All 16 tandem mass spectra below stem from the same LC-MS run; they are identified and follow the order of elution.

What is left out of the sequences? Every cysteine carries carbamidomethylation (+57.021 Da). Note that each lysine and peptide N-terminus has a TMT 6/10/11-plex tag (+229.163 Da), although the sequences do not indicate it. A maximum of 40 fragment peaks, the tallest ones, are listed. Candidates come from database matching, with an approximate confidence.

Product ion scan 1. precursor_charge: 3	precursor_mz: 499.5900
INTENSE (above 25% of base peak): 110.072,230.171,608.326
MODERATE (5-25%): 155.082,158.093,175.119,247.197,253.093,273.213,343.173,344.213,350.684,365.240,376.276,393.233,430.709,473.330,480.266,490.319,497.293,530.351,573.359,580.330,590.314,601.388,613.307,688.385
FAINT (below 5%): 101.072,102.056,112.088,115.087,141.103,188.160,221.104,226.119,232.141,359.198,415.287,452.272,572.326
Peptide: YSQHDM(+15.99)NK
Assignment confidence: high, 90%
Lower-ranked matches: nothing close
Elemental formula: C58[13C]8H103N15[15N]2O20S
Theoretical neutral mass: 1495.7495 Da
Intensity explained: 68%
Bond coverage: 6 of 7
Order not shown by the fragments: H4-D5
Labelled peaks: 110.072 -> imm(H), 230.171 -> intact tag, 608.326 -> b(3), 480.266 -> b(2), 376.276 -> y(1), 573.359 -> y(3)-CH4SO, 580.330 -> a(3), 688.385 -> y(4)-CH4SO, 430.709 -> b(5)^2+, 490.319 -> y(2), 393.233 -> b(1), 590.314 -> b(3)-H2O, 253.093 -> int HD, 365.240 -> a(1), 452.272 -> a(2), 101.072 -> imm(Q)

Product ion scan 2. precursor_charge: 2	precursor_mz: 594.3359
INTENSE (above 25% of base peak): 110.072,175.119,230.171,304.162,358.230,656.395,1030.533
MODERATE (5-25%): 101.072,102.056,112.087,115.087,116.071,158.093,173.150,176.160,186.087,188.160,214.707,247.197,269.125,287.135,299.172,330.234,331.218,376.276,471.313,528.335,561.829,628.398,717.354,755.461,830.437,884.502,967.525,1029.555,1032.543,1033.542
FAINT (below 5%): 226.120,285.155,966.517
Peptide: QLGQVEER
Assignment confidence: very high, 99%
Lower-ranked matches: nothing close
Elemental formula: C47[13C]4H87N14[15N]O17
Theoretical neutral mass: 1186.6509 Da
Intensity explained: 64%
Bond coverage: 7 of 7
Order not shown by the fragments: none
Labelled peaks: 230.171 -> intact tag, 175.119 -> y(1), 656.395 -> b(4), 358.230 -> b(1), 304.162 -> y(2), 330.234 -> a(1), 528.335 -> b(3), 158.093 -> y(1)-NH3, 102.056 -> imm(E), 628.398 -> a(4), 299.172 -> int LGQ, 830.437 -> y(7), 101.072 -> imm(Q), 186.087 -> int GQ, 717.354 -> y(6), 287.135 -> y(2)-NH3, 884.502 -> b(6), 112.087 -> imm(R-NH3), 755.461 -> b(5), 471.313 -> b(2), 285.155 -> int GQV

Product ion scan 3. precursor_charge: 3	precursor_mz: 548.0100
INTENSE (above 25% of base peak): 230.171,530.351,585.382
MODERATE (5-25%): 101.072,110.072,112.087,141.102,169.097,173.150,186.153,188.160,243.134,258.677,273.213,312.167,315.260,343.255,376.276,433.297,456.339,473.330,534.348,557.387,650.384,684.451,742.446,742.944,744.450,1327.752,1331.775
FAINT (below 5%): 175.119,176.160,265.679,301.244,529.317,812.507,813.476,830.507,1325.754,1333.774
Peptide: LLEVQGSRPGK
Assignment confidence: very high, 99%
Lower-ranked matches: nothing close
Elemental formula: C67[13C]8H130N18[15N]2O20
Theoretical neutral mass: 1640.9979 Da
Intensity explained: 69%
Bond coverage: 8 of 10
Order not shown by the fragments: G6-R8
Labelled peaks: 230.171 -> intact tag, 530.351 -> y(3), 585.382 -> b(3), 343.255 -> b(1), 376.276 -> y(1), 315.260 -> a(1), 456.339 -> b(2), 433.297 -> y(2), 684.451 -> b(4), 112.087 -> imm(R-NH3), 650.384 -> y(10)^2+, 557.387 -> a(3), 101.072 -> imm(Q), 243.134 -> int LE, 529.317 -> y(8)^2+, 812.507 -> b(5), 265.679 -> y(3)^2+, 830.507 -> y(6), 813.476 -> y(6)-NH3

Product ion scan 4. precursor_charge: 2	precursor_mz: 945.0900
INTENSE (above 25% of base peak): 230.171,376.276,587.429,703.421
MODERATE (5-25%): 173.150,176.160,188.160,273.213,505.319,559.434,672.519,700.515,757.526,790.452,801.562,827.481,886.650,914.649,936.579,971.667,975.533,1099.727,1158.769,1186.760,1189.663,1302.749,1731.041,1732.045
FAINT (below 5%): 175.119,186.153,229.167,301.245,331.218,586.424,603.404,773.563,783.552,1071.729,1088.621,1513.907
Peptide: KITIGQSPTEK
Assignment confidence: very high, 99%
Lower-ranked matches: nothing close
Elemental formula: C76[13C]12H152N17[15N]3O24
Theoretical neutral mass: 1888.1602 Da
Intensity explained: 82%
Bond coverage: 9 of 10
Order not shown by the fragments: P8-T9
Labelled peaks: 230.171 -> intact tag, 587.429 -> b(1), 376.276 -> y(1), 703.421 -> y(4), 801.562 -> b(3), 975.533 -> y(7), 790.452 -> y(5), 1099.727 -> b(6), 559.434 -> a(1), 700.515 -> b(2), 914.649 -> b(4), 1189.663 -> y(9), 886.650 -> a(4), 505.319 -> y(2), 1186.760 -> b(7), 672.519 -> a(2), 971.667 -> b(5), 1302.749 -> y(10), 1158.769 -> a(7), 936.579 -> precursor-NH3^2+, 1513.907 -> b(10), 1071.729 -> a(6), 1088.621 -> y(8), 783.552 -> b(3)-H2O, 773.563 -> a(3)

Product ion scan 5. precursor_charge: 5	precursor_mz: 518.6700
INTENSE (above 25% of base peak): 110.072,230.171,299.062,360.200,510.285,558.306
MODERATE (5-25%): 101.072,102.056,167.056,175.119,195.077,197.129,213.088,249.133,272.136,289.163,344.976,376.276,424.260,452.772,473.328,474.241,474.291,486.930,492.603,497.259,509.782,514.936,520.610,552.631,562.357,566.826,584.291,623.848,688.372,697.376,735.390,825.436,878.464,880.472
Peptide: KMEGDLNEM(+15.99)EIQLSHANR
Assignment confidence: very high, 99%
Lower-ranked matches: nothing close
Elemental formula: C102[13C]8H183N29[15N]2O36S2
Theoretical neutral mass: 2588.3093 Da
Intensity explained: 63%
Bond coverage: 13 of 17
Order not shown by the fragments: K1-E3, M9-I11
Labelled peaks: 510.285 -> b(5)^2+, 110.072 -> imm(H), 360.200 -> y(3), 230.171 -> intact tag, 584.291 -> y(5), 497.259 -> y(4), 623.848 -> b(7)^2+, 175.119 -> y(1), 566.826 -> b(6)^2+, 697.376 -> y(6), 102.056 -> imm(E), 825.436 -> y(7), 688.372 -> b(8)^2+, 249.133 -> y(4)^2+, 289.163 -> y(2), 101.072 -> imm(Q), 424.260 -> b(3)^2+, 452.772 -> b(4)^2+, 272.136 -> y(2)-NH3

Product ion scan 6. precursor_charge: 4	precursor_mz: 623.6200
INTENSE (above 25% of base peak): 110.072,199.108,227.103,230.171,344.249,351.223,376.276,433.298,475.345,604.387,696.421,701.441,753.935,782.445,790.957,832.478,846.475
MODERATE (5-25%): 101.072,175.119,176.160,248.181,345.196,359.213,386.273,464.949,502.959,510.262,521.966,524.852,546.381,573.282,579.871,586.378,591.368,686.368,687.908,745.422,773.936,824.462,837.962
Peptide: RPLRPQVVTDDGQVPEVK
Assignment confidence: very high, 99%
Lower-ranked matches: nothing close
Elemental formula: C104[13C]8H189N29[15N]2O32
Theoretical neutral mass: 2490.4324 Da
Intensity explained: 73%
Bond coverage: 9 of 17
Order not shown by the fragments: P2-D10
Labelled peaks: 701.441 -> y(4), 230.171 -> intact tag, 376.276 -> y(1), 475.345 -> y(2), 753.935 -> b(11)^2+, 604.387 -> y(3), 696.421 -> b(10)^2+, 782.445 -> b(12)^2+, 227.103 -> int PE, 846.475 -> b(13)^2+, 199.108 -> int PE-CO, 351.223 -> y(4)^2+, 745.422 -> b(11)-NH3^2+, 502.959 -> b(11)^3+, 837.962 -> b(13)-NH3^2+, 386.273 -> b(1), 101.072 -> imm(Q), 687.908 -> b(10)-NH3^2+, 773.936 -> b(12)-NH3^2+, 586.378 -> y(3)-H2O, 579.871 -> b(8)-NH3^2+, 521.966 -> b(12)^3+

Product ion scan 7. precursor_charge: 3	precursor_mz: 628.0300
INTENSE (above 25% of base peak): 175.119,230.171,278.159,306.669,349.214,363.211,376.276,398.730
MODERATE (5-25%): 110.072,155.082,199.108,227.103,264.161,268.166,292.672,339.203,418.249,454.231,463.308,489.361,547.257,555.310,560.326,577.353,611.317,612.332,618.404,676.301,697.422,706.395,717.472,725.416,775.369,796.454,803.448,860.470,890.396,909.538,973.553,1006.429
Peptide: STHGLAILGPENSK
Assignment confidence: high, 90%
Lower-ranked matches: nothing close
Elemental formula: C77[13C]8H142N20[15N]2O25
Theoretical neutral mass: 1881.0726 Da
Intensity explained: 73%
Bond coverage: 12 of 13
Order not shown by the fragments: S1-T2
Labelled peaks: 306.669 -> b(4)^2+, 363.211 -> b(5)^2+, 398.730 -> b(6)^2+, 230.171 -> intact tag, 376.276 -> y(1), 278.159 -> b(3)^2+, 577.353 -> y(3), 612.332 -> b(4), 860.470 -> y(6), 796.454 -> b(6), 155.082 -> int GP, 725.416 -> b(5), 463.308 -> y(2), 803.448 -> y(5), 268.166 -> int LGP, 706.395 -> y(4), 555.310 -> b(3), 697.422 -> a(5), 418.249 -> b(2), 199.108 -> int PE-CO, 110.072 -> imm(H), 973.553 -> y(7), 909.538 -> b(7), 227.103 -> int PE, 560.326 -> y(3)-NH3

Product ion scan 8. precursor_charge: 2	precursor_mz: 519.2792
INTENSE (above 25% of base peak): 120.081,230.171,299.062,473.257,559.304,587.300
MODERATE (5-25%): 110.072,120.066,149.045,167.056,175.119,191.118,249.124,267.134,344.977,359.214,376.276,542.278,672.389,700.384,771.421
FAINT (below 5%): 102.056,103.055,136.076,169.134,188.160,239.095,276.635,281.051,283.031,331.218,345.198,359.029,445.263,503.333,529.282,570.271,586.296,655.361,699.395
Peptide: ENNIAFT
Assignment confidence: very high, 99%
Lower-ranked matches: nothing close
Elemental formula: C43[13C]4H73N10[15N]O15
Theoretical neutral mass: 1036.5392 Da
Intensity explained: 72%
Bond coverage: 6 of 6
Order not shown by the fragments: none
Labelled peaks: 587.300 -> b(3), 120.081 -> imm(F), 559.304 -> a(3), 473.257 -> b(2), 230.171 -> intact tag, 700.384 -> b(4), 672.389 -> a(4), 771.421 -> b(5), 359.214 -> b(1), 249.124 -> y(2)-H2O, 267.134 -> y(2), 120.066 -> y(1), 570.271 -> b(3)-NH3, 102.056 -> y(1)-H2O, 331.218 -> a(1), 445.263 -> a(2)

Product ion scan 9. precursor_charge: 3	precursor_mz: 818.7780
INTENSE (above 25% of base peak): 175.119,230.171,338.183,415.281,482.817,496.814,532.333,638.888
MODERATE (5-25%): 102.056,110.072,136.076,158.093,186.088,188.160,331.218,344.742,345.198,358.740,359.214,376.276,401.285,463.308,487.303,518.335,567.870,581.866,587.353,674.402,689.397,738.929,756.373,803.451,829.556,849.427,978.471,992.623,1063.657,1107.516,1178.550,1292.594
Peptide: EKLYAVNAEECTTLQAR
Assignment confidence: very high, 99%
Lower-ranked matches: nothing close
Elemental formula: C100[13C]8H178N26[15N]2O34S
Theoretical neutral mass: 2453.2990 Da
Intensity explained: 74%
Bond coverage: 13 of 16
Order not shown by the fragments: L14-A16
Labelled peaks: 230.171 -> intact tag, 496.814 -> b(4)^2+, 532.333 -> b(5)^2+, 175.119 -> y(1), 638.888 -> b(7)^2+, 415.281 -> b(3)^2+, 581.866 -> b(6)^2+, 849.427 -> y(7), 978.471 -> y(8), 359.214 -> b(1), 1292.594 -> y(11), 738.929 -> b(9)^2+, 345.198 -> y(6)^2+, 158.093 -> y(1)-NH3, 358.740 -> b(2)^2+, 1107.516 -> y(9), 1178.550 -> y(10), 674.402 -> b(8)^2+, 689.397 -> y(6), 1063.657 -> b(5), 331.218 -> a(1), 803.451 -> b(10)^2+, 136.076 -> imm(Y), 102.056 -> imm(E), 487.303 -> y(4), 186.088 -> int NA, 829.556 -> b(3), 992.623 -> b(4)

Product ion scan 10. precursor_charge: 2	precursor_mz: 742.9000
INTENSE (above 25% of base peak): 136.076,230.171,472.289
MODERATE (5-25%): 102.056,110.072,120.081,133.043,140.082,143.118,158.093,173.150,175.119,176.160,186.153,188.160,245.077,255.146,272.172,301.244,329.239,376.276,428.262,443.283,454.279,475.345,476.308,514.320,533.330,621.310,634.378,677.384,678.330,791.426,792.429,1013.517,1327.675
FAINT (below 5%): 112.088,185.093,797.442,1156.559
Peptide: VFGTYTDVTPR
Assignment confidence: high, 90%
Lower-ranked matches: nothing close
Elemental formula: C65[13C]4H106N15[15N]O20
Theoretical neutral mass: 1483.7874 Da
Intensity explained: 65%
Bond coverage: 8 of 10
Order not shown by the fragments: T6-D7, V8-T9
Labelled peaks: 230.171 -> intact tag, 136.076 -> imm(Y), 472.289 -> y(4), 329.239 -> b(1), 301.244 -> a(1), 255.146 -> y(2)-NH3, 1013.517 -> b(7), 175.119 -> y(1), 272.172 -> y(2), 634.378 -> b(4), 120.081 -> imm(F), 158.093 -> y(1)-NH3, 476.308 -> b(2), 533.330 -> b(3), 454.279 -> y(4)-H2O, 112.088 -> imm(R-NH3), 797.442 -> b(5), 1156.559 -> y(10)

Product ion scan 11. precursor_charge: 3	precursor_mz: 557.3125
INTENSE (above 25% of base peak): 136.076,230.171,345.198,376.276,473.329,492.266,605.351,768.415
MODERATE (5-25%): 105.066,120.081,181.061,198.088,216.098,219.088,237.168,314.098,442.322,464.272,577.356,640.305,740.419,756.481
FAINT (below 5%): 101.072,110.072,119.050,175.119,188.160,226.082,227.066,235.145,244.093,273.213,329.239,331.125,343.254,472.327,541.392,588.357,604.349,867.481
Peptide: DFIYVSQDPK
Assignment confidence: very high, 99%
Lower-ranked matches: nothing close
Elemental formula: C72[13C]8H122N14[15N]2O22
Theoretical neutral mass: 1668.9129 Da
Intensity explained: 85%
Bond coverage: 8 of 9
Order not shown by the fragments: S6-Q7
Labelled peaks: 473.329 -> y(2), 605.351 -> b(3), 492.266 -> b(2), 136.076 -> imm(Y), 230.171 -> intact tag, 376.276 -> y(1), 768.415 -> b(4), 345.198 -> b(1), 464.272 -> a(2), 577.356 -> a(3), 740.419 -> a(4), 237.168 -> y(2)^2+, 216.098 -> int SQ, 120.081 -> imm(F), 198.088 -> int SQ-H2O, 331.125 -> int SQD, 101.072 -> imm(Q), 867.481 -> b(5), 244.093 -> int QD, 588.357 -> y(3)

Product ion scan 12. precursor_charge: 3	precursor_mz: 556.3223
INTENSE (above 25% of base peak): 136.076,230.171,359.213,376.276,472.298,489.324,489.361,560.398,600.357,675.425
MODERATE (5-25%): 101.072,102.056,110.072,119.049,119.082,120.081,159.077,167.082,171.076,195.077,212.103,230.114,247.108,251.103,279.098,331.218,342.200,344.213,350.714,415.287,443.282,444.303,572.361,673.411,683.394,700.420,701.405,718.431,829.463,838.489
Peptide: ELQTQYDALK
Assignment confidence: very high, 99%
Lower-ranked matches: nothing close
Elemental formula: C69[13C]8H125N15[15N]2O23
Theoretical neutral mass: 1665.9343 Da
Intensity explained: 81%
Bond coverage: 9 of 9
Order not shown by the fragments: none
Labelled peaks: 376.276 -> y(1), 472.298 -> b(2), 136.076 -> imm(Y), 230.171 -> intact tag, 600.357 -> b(3), 359.213 -> b(1), 489.361 -> y(2), 560.398 -> y(3), 675.425 -> y(4), 101.072 -> imm(Q), 683.394 -> b(4)-H2O, 701.405 -> b(4), 444.303 -> a(2), 829.463 -> b(5), 331.218 -> a(1), 572.361 -> a(3), 838.489 -> y(5), 279.098 -> int YD, 230.114 -> int QT, 212.103 -> int QT-H2O, 673.411 -> a(4), 251.103 -> int YD-CO, 102.056 -> imm(E)

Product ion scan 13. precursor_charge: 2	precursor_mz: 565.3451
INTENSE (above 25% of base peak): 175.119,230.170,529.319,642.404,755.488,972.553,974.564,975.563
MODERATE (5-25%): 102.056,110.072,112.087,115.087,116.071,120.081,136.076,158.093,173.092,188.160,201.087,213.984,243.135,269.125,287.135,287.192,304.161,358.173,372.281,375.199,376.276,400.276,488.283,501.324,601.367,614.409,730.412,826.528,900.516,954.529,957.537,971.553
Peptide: GLEILAER
Assignment confidence: very high, 99%
Lower-ranked matches: nothing close
Elemental formula: C47[13C]4H89N12[15N]O15
Theoretical neutral mass: 1128.6706 Da
Intensity explained: 72%
Bond coverage: 7 of 7
Order not shown by the fragments: none
Labelled peaks: 529.319 -> b(3), 175.119 -> y(1), 642.404 -> b(4), 230.170 -> intact tag, 755.488 -> b(5), 601.367 -> y(5), 287.192 -> b(1), 400.276 -> b(2), 158.093 -> y(1)-NH3, 501.324 -> a(3), 614.409 -> a(4), 112.087 -> imm(R-NH3), 826.528 -> b(6), 102.056 -> imm(E), 243.135 -> int LE, 372.281 -> a(2), 488.283 -> y(4), 375.199 -> y(3), 730.412 -> y(6), 358.173 -> y(3)-NH3, 287.135 -> y(2)-NH3, 173.092 -> int AE-CO, 201.087 -> int AE, 304.161 -> y(2)

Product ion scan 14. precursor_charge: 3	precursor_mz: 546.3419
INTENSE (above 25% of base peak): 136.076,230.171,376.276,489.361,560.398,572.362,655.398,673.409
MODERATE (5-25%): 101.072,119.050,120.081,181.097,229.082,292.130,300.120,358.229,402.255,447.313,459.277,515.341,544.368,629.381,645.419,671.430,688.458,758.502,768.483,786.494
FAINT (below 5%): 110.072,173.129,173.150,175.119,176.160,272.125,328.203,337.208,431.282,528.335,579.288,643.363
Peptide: QTLTIYQALK
Assignment confidence: very high, 99%
Lower-ranked matches: nothing close
Elemental formula: C70[13C]8H131N15[15N]2O20
Theoretical neutral mass: 1635.9965 Da
Intensity explained: 82%
Bond coverage: 9 of 9
Order not shown by the fragments: none
Labelled peaks: 376.276 -> y(1), 136.076 -> imm(Y), 673.409 -> b(4), 230.171 -> intact tag, 560.398 -> y(3), 655.398 -> b(4)-H2O, 489.361 -> y(2), 572.362 -> b(3), 459.277 -> b(2), 786.494 -> b(5), 358.229 -> b(1), 768.483 -> b(5)-H2O, 671.430 -> y(4)-NH3, 688.458 -> y(4), 292.130 -> int YQ, 101.072 -> imm(Q), 645.419 -> a(4), 758.502 -> a(5), 544.368 -> a(3), 431.282 -> a(2)

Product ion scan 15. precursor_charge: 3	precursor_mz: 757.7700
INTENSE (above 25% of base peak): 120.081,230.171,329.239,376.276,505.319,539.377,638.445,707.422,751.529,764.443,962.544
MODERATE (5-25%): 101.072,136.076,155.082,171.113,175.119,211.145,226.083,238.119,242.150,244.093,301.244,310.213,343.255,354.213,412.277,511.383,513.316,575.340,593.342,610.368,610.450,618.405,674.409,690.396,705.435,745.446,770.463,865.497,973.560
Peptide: VPIVIQDDSLPTGPPPQIR
Assignment confidence: very high, 99%
Lower-ranked matches: nothing close
Elemental formula: C100[13C]4H172N25[15N]O30
Theoretical neutral mass: 2270.2837 Da
Intensity explained: 69%
Bond coverage: 11 of 18
Order not shown by the fragments: P2-I3, Q6-L10, P16-I18
Labelled peaks: 638.445 -> b(4), 962.544 -> y(9), 230.171 -> intact tag, 329.239 -> b(1), 539.377 -> b(3), 751.529 -> b(5), 707.422 -> y(6), 764.443 -> y(7), 610.368 -> y(5), 301.244 -> a(1), 865.497 -> y(8), 175.119 -> y(1), 310.213 -> int PIV, 593.342 -> y(5)-NH3, 610.450 -> a(4), 155.082 -> int GP, 513.316 -> y(4), 244.093 -> int QD, 242.150 -> int IQ, 101.072 -> imm(Q), 354.213 -> y(6)^2+, 211.145 -> int PI, 511.383 -> a(3), 690.396 -> y(6)-NH3

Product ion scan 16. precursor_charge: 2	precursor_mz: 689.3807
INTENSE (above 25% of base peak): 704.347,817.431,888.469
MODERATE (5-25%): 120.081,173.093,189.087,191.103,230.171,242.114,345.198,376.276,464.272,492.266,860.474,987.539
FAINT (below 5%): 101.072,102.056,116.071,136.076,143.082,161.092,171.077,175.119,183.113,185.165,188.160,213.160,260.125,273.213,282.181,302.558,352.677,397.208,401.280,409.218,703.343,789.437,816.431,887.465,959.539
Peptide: DFPDLAVLSTA
Assignment confidence: very high, 99%
Lower-ranked matches: nothing close
Elemental formula: C60[13C]4H101N12[15N]O20
Theoretical neutral mass: 1376.7390 Da
Intensity explained: 86%
Bond coverage: 8 of 10
Order not shown by the fragments: L8-S9, T10-A11
Labelled peaks: 704.347 -> b(4), 888.469 -> b(6), 817.431 -> b(5), 492.266 -> b(2), 345.198 -> b(1), 230.171 -> intact tag, 860.474 -> a(6), 987.539 -> b(7), 191.103 -> y(2), 464.272 -> a(2), 120.081 -> imm(F), 173.093 -> y(2)-H2O, 189.087 -> int ST, 161.092 -> int ST-CO, 185.165 -> int VL-CO, 789.437 -> y(8), 959.539 -> a(7), 260.125 -> y(3)-H2O, 171.077 -> int ST-H2O, 213.160 -> int VL, 397.208 -> int PDLA

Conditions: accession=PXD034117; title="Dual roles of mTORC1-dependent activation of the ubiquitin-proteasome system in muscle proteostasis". Sample: Mus musculus. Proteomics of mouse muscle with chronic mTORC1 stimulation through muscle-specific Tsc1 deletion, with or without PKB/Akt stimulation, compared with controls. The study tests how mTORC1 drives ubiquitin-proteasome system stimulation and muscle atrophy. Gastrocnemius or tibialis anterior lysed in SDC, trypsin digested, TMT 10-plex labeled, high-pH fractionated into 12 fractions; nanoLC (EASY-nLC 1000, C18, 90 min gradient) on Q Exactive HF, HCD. The sample: material: skeletal muscle. Digestion was done with trypsin. Measurements were performed with Q Exactive HF as the instrument.